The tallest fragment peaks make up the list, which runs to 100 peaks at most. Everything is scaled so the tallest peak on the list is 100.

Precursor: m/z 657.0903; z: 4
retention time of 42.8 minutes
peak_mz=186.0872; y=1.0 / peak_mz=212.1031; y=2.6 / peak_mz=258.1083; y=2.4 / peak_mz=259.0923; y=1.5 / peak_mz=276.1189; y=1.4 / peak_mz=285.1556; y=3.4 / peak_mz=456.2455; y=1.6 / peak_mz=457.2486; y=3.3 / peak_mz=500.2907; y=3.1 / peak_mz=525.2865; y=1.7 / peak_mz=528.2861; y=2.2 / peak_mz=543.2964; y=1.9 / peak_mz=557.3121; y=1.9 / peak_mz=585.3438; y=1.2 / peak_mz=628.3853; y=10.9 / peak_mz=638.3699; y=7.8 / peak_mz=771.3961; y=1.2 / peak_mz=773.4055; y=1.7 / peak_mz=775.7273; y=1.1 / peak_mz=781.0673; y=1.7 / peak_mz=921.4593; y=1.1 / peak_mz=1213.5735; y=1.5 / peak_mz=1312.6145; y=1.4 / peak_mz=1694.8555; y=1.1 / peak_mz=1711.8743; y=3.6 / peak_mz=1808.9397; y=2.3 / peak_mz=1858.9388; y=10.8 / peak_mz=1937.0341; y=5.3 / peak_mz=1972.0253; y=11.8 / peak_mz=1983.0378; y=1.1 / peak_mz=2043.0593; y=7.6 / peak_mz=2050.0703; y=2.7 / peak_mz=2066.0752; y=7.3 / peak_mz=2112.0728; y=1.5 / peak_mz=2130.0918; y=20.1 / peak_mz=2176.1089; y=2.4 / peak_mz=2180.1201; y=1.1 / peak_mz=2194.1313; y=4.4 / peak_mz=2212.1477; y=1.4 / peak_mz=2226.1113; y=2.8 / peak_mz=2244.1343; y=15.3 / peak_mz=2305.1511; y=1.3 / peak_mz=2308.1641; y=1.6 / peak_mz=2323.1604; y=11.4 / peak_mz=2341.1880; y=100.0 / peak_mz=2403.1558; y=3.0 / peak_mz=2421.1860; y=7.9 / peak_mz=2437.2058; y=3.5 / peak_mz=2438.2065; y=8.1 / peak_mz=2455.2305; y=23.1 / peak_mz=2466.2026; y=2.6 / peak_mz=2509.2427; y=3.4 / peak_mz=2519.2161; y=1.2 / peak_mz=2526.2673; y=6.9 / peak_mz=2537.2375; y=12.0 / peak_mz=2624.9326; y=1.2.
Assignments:
y2: 276.1189
y15: 1711.8743
y16: 1858.9388
y17: 1972.0253
y18: 2043.0593
y19: 2130.0918
y20: 2244.1343
y21: 2341.1880
y21+++: 781.0673
y22: 2455.2305
y23: 2526.2673
b3: 285.1556
y2-H2O: 258.1083
y2-NH3: 259.0923
y15-NH3: 1694.8555
y16-NH3++: 921.4593
y19-H2O: 2112.0728
y20-H2O: 2226.1113
y21-H2O: 2323.1604
y22-H2O: 2437.2058
y22-NH3: 2438.2065
y23-NH3: 2509.2427
AN internal: 186.0872
NP internal: 212.1031
EVVQ internal: 456.2455
Best match: VANPNSAIFGGARPREEVVQKEQE
Confidence: highly likely, 90%
PTMs: none; Error: +0.5 ppm; Bonds covered: 10 of 23; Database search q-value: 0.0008; Source protein: Eukaryotic translation initiation factor 4H (EIF4H, Q15056); Taxon: Homo sapiens; Measured neutral mass: 2624.332 Da

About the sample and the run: The study covers Homo sapiens and Human immunodeficiency virus 1. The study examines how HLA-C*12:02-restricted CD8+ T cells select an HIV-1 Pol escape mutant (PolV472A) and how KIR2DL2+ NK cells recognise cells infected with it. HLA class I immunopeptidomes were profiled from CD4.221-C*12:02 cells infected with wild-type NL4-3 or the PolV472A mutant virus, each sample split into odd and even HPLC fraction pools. Recorded for this sample: strain: CD4.221-C*12:02; material: B lymphoblastoid cells; treatment: HIV-1 NL4-3 PolV472A infection; genotype: virus Pol V472A mutant; time: 3 days post infection; extract: HLA class I peptides (W6/32 immunoprecipitation); fraction: odd fraction pool. Was there a digestion step? No, the peptides were measured without protease treatment. Measurements were performed with Q Exactive HF as the instrument.